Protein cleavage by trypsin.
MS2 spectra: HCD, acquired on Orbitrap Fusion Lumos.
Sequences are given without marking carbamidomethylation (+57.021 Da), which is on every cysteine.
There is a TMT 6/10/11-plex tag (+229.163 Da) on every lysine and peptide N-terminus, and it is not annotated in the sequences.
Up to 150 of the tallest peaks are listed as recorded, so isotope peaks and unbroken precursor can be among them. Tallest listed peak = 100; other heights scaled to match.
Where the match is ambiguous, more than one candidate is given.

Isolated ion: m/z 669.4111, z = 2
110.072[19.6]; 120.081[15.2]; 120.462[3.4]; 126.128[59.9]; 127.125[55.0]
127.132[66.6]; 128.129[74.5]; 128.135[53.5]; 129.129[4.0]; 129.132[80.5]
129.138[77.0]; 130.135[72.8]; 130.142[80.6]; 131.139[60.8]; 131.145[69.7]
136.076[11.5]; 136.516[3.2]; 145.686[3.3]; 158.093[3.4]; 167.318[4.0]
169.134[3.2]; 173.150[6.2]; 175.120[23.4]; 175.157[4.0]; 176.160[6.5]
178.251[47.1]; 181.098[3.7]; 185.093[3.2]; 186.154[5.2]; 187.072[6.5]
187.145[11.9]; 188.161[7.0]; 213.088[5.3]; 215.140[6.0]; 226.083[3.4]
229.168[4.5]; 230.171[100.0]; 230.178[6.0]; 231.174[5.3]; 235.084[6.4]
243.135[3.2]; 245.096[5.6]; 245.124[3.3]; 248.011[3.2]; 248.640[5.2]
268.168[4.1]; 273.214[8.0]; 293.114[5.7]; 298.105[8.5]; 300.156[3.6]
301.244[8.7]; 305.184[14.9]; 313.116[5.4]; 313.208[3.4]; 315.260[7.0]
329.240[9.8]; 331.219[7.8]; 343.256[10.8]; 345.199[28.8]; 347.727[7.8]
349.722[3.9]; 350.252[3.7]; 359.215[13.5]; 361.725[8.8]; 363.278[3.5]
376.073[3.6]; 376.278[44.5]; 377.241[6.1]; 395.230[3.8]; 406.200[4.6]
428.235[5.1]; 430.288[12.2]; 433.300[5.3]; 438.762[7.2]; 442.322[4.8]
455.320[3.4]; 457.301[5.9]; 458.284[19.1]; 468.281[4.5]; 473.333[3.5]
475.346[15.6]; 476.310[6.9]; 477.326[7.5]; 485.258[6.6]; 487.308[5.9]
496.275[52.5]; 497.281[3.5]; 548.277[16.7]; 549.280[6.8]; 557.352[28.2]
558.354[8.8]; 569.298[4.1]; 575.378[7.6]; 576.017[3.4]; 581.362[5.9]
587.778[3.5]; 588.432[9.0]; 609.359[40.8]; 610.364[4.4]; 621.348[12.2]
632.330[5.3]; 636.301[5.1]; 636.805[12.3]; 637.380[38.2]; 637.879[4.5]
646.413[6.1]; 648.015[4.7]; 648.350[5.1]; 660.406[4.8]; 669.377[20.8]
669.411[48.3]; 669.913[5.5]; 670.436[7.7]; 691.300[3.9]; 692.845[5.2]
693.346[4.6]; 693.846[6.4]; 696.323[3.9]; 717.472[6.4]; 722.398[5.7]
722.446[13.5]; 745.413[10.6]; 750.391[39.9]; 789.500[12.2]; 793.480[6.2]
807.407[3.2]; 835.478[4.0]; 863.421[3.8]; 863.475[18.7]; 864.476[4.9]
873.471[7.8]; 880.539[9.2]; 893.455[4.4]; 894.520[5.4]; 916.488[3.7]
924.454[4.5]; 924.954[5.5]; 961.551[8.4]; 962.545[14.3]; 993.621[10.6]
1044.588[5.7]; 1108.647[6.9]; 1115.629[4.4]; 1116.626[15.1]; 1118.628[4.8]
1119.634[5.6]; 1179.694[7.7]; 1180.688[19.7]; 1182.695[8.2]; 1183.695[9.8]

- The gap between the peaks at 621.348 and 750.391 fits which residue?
  The two peaks differ by 129.043; this matches glutamate (E), residue mass 129.043.

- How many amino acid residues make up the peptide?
  It contains 7 residues.

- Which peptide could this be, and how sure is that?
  {"DLYELVK": 0.99}

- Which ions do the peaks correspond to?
  376.278 y1, 475.346 y2, 588.432 y3, 717.472 y4, 880.539 y5, 993.621 y6, 345.199 b1, 458.284 b2, 621.348 b3, 750.391 b4, 863.475 b5, 962.545 b6, 430.288 a2, 722.398 a4, 835.478 a5, 660.406 precursor-H2O++, 669.411 precursor++, 406.200 int LYE, 136.076 immonium Y, 230.171 whole tag, 126.128 tag reporter, 127.125 tag reporter, 127.132 tag reporter, 128.129 tag reporter, 128.135 tag reporter, 129.129 tag reporter, 129.132 tag reporter, 129.138 tag reporter, 130.135 tag reporter, 130.142 tag reporter, 131.139 tag reporter, 131.145 tag reporter, 231.174 whole tag iso1, 669.913 precursor++ iso1, 864.476 b5 iso1

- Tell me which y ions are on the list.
  y1, y2, y3, y4, y5 and y6.